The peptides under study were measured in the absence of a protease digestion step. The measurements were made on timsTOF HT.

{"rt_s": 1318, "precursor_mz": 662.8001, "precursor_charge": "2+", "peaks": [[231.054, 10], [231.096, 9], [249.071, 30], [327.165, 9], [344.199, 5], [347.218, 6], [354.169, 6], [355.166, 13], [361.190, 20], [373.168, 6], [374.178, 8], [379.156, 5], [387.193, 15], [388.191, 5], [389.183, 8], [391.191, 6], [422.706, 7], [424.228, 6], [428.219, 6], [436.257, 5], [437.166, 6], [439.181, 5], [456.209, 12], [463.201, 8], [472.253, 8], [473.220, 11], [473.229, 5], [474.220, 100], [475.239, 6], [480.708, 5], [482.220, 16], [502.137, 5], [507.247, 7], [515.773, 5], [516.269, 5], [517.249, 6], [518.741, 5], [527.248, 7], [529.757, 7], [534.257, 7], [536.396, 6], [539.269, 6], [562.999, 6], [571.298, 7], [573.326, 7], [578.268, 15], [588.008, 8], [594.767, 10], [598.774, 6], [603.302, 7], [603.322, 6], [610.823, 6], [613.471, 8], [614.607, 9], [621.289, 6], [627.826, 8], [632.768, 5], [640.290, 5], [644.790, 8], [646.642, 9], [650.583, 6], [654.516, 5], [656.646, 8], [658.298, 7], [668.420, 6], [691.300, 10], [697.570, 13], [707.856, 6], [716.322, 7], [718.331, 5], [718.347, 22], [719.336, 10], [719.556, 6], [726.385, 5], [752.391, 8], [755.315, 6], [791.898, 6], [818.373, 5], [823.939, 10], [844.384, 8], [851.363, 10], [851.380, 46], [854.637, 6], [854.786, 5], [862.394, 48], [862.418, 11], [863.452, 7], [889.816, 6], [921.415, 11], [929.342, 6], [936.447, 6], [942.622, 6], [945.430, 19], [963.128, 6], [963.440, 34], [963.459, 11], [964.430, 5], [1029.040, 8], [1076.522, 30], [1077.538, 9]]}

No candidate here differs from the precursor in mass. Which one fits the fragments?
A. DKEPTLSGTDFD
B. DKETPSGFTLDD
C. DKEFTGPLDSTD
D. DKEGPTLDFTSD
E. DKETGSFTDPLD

The answer is B.

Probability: 99%
Ion assignments: {"y2+": 249.07, "y4+": 463.20, "y8+": 851.38, "b3+": 373.17, "b4+": 474.22, "b6+": 658.30, "b8+": 862.39, "b9+": 963.44, "b9++": 482.22, "b10+": 1076.52, "b3-H2O+": 355.17, "b4-H2O+": 456.21, "b6-H2O+": 640.29, "b8-H2O+": 844.38, "b9-H2O+": 945.43, "b9-H2O++": 473.22, "b10-H2O++": 529.76, "int(PSGF)": 389.18}